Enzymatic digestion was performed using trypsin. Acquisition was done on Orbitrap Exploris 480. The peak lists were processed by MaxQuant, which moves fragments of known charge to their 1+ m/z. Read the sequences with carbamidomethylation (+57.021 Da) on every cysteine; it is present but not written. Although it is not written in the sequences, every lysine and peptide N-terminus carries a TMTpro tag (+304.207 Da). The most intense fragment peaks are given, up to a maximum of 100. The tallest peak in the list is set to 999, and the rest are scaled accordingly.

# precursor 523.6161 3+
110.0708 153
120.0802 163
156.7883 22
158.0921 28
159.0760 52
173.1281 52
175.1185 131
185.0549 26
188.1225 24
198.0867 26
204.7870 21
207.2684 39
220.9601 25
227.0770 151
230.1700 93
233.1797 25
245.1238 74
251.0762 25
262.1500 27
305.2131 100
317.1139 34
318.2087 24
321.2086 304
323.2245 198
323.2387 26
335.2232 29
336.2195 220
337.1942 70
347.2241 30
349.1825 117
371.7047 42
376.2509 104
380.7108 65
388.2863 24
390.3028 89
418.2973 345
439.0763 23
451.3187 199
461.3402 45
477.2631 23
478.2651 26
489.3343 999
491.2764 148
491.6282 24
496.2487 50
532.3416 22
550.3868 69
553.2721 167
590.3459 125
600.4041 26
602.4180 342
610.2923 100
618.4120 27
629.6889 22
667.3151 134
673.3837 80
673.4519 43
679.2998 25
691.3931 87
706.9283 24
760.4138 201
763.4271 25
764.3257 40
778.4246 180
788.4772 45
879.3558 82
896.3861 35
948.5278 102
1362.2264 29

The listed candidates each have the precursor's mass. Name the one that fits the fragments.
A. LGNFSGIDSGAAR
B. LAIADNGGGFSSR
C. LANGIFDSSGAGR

B, sequence LAIADNGGGFSSR.

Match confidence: 0.99
Fragment ions: y1 at 175.1185 | y2 at 262.1500 | y3 at 349.1825 | y4 at 496.2487 | y5 at 553.2721 | y6 at 610.2923 | y7 at 667.3151 | y9 at 896.3861 | b1 at 418.2973 | b2 at 489.3343 | b3 at 602.4180 | b4 at 673.4519 | b5 at 788.4772 | y1-NH3 at 158.0921 | y2-NH3 at 245.1238 | y8-NH3 at 764.3257 | y9-NH3 at 879.3558 | a1 at 390.3028 | a2 at 461.3402 | imm F at 120.0802 | tag ion at 305.2131